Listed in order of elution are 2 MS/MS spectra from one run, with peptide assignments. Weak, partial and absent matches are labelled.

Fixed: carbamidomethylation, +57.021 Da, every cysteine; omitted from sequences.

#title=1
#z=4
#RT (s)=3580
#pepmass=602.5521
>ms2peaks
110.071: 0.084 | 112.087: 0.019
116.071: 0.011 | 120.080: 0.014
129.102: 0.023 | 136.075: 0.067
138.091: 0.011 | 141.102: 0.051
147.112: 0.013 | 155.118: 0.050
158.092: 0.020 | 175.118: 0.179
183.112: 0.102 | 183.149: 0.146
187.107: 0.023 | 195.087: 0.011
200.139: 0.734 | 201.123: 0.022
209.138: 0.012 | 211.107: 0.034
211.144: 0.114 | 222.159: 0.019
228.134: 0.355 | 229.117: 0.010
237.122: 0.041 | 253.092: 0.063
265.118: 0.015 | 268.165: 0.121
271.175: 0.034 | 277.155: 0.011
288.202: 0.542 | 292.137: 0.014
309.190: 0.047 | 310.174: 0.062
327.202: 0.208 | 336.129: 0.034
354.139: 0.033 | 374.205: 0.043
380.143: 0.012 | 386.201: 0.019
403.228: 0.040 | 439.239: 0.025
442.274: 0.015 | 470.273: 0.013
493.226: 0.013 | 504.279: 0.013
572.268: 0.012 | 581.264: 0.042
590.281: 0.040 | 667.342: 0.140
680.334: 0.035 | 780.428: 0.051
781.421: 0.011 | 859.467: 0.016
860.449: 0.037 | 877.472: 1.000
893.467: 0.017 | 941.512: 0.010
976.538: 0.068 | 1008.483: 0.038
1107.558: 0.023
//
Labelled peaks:
mz,ion
175.12,y1+ +R
403.23,y3+ +VE
893.47,y7+
1008.48,y8+ +D
1107.56,y9+ +V
253.09,b2+ +DH
354.14,b3+ +T
581.26,b5+ +IN
680.33,b6+ +V
158.09,y1-NH3+
386.20,y3-NH3+
336.13,b3-H2O+
110.07,imm. H
112.09,imm. R-NH3
120.08,imm. F
Top candidate: DHTINVIDTPGHVDFTIEVER
Reliability: 90%
Calculated monoisotopic mass: 2406.1816 Da
Bond coverage: 9 of 20
Residues whose order the peaks leave open: D1-H2, I4-N5, I7-H12, F15-E18, V19-E20
Likely interfering peptide: NLVPLYTDLR (2+), giving b2+ 228.13, y2+ 288.20, b3+ 327.20, y5+ 667.34, y7+ 877.47, y8+ 976.54

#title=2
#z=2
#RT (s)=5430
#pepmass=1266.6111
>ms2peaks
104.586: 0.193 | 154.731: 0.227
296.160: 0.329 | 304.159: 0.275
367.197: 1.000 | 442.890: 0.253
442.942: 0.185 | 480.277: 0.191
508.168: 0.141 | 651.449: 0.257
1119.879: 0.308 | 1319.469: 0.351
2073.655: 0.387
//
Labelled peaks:
mz,ion
304.16,y2+ +ER
296.16,b3+ +(pyro)-QAL
367.20,b4+ +A
480.28,b5+ +L
Top candidate: (pyro)-QALALLTISDNMVTNEETTAEER
Reliability: 60%
Alternatives: something unlisted - 40%

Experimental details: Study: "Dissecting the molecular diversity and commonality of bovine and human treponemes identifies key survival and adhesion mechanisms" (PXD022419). Sample conditions: material: cell pellet. Protease used: trypsin. Data acquired on Q Exactive.